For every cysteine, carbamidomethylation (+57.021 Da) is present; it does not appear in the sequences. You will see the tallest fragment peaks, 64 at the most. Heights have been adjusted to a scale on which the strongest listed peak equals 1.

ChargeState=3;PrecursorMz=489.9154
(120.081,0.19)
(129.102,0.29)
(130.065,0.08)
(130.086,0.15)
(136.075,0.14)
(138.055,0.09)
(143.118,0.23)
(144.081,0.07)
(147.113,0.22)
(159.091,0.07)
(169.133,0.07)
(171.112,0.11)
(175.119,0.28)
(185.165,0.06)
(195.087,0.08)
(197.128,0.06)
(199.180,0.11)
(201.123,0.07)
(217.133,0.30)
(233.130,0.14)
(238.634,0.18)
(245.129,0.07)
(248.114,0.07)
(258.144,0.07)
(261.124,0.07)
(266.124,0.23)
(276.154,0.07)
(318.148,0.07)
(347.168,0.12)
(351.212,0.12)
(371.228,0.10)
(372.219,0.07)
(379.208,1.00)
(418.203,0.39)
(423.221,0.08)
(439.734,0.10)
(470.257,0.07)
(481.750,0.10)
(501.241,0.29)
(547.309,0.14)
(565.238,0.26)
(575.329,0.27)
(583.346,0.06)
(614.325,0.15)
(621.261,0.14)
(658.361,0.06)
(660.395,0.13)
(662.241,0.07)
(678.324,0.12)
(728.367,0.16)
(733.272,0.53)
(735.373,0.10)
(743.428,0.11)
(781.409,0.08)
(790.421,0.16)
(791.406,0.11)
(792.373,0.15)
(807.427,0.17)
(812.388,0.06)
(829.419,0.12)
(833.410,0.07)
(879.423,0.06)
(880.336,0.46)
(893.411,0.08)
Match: HGAIPVTNLM[Oxidation]AGDR, 0.99
Modifications: oxidation on M10
Chemical formula: C61H102N20O20S
Theoretical neutral mass: 1466.7300 Da
Precursor error: -3.8 ppm
Share of listed intensity explained: 43%
Cleavages seen: 11 of 13
From protein: DNA replication ATP-dependent helicase/nuclease DNA2 (DNA2, P51530)
Location: 504-517
Taxon: Homo sapiens
Observed mass: 1466.724 Da
What each peak is:
mz,ion
175.119,y1
195.087,b2
238.634,b5++
248.114,b3-H2O
266.124,b3
347.168,y3
351.212,a4
379.208,b4
418.203,y4
501.241,y5-CH4SO
565.238,y5
575.329,b6
614.325,y6-CH4SO
658.361,b7-H2O
678.324,y6
728.367,y7-CH4SO
790.421,b8
792.373,y7
829.419,y8-CH4SO
893.411,y8
Probably mixed in: AVM[Oxidation]ISAIEK (2+, m/z 489.27): y1 147.113, b2 171.112, y2 276.154, b3 318.148, y5 547.309, y6 660.395, y7 807.427

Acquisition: Sample source (organism): Homo sapiens. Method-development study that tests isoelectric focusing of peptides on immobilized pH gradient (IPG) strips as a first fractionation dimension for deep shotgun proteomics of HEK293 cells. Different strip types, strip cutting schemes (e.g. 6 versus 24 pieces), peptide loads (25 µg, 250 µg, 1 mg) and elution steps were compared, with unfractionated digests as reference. Proteins were subjected to digestion with trypsin. Tandem mass spectra were obtained by HCD.